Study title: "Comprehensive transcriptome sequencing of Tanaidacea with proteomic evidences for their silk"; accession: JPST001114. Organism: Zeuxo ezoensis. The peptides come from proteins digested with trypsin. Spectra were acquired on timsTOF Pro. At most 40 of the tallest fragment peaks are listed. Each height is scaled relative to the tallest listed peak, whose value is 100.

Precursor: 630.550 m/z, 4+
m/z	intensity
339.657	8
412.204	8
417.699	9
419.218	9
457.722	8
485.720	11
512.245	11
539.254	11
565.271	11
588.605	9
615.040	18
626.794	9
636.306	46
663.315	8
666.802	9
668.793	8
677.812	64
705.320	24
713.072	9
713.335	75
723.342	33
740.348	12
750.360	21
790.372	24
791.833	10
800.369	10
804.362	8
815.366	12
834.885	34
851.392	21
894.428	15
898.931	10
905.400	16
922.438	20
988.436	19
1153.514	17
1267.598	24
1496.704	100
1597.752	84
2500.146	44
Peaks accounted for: 419.218 y8^2+, 1267.598 y13, 677.812 y14^2+, 713.335 y15^2+, 1496.704 y16, 1597.752 y17, 834.885 y18^2+, 898.931 y19^2+, 565.271 b5, 636.306 b6, 723.342 b7, 851.392 b8, 922.438 b9, 512.245 b10^2+, 626.794 b13^2+, 705.320 b22^3+, 740.348 y16-NH3^2+, 790.372 y17-H2O^2+, 417.699 b8-NH3^2+, 905.400 b9-NH3, 539.254 b11-NH3^2+
Best match: SRAYSASQATAASNAASSSRSTSGSR
Est. probability: 0.90
Other possibilities: none found
Intensity explained: 72% | Backbone bonds with an ion: 11 of 25 | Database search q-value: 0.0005 | From protein: Fibroin 2A (A0A8K1SRZ6) | Precursor neutral mass: 2518.171 Da | Residues the ladder does not order: S1-S5, N14-S18, S19-T22, S23-R26